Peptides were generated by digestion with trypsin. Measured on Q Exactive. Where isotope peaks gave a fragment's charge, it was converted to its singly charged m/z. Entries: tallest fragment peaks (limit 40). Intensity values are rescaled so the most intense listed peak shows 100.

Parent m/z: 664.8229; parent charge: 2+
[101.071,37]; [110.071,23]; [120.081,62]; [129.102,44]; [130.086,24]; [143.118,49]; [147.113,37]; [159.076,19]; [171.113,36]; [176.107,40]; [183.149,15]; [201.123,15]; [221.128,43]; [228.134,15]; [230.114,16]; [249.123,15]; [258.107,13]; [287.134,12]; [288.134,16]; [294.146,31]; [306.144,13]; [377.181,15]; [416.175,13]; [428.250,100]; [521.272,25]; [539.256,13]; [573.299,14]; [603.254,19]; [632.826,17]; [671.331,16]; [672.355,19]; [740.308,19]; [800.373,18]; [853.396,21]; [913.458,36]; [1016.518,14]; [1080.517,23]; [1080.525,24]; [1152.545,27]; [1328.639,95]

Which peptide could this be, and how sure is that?
SAQELEDGAPPSK
Chance of being right: 99%
Other possibilities: none found

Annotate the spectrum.
147.113 -> y1; 428.250 -> y4; 671.331 -> y7; 800.373 -> y8; 913.458 -> y9; 159.076 -> b2; 287.134 -> b3; 416.175 -> b4; 129.102 -> y1-H2O; 130.086 -> y1-NH3; 1152.545 -> y11-H2O; 101.071 -> Q immonium

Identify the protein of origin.
B-cell CLL/lymphoma 7 protein family member A (bcl7a, Q5XFY4), residues 178 to 190.